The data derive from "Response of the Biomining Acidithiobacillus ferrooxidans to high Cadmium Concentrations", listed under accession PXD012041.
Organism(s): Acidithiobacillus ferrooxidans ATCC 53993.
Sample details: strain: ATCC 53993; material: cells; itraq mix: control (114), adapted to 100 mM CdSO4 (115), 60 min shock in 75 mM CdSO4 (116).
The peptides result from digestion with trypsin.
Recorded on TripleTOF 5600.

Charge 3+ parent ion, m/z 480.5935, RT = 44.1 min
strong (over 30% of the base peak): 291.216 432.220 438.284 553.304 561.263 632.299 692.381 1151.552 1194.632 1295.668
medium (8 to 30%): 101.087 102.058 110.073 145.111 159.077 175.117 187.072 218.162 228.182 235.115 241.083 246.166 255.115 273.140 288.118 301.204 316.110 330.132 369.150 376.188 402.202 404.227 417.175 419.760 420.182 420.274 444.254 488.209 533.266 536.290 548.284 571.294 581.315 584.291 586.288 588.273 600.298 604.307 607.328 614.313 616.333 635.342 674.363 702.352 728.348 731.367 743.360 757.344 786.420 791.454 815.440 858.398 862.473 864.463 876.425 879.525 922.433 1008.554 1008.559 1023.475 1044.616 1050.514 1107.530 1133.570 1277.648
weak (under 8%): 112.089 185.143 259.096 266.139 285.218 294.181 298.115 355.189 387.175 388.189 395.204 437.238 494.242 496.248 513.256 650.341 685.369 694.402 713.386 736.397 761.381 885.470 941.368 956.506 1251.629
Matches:
  (itraq4)-TGEEAVRDFK(itraq4) | 99%
Modifications: an iTRAQ 4-plex tag on the N-terminus and an iTRAQ 4-plex tag on K10
Elemental formula: C57[13C]6H102N16[15N]2O20
Error: -5.1 ppm
Backbone bonds with an ion: 8 of 9
Residues the ladder does not order: G2-E3
Interpreted peaks: y2 = 438.284; b4 = 561.263; y1 = 291.216; y3 = 553.304; b5 = 632.299; b3 = 432.220; y9 = 1194.632; y4-NH3 = 692.381; cleaved tag = 145.111; a1 = 218.162; a3 = 404.227; y5-NH3 = 791.454; y2-H2O = 420.274; y3-NH3 = 536.290; y6 = 879.525; y7 = 1008.559; b6 = 731.367; a4 = 533.266; EEA internal = 330.132; a5 = 604.307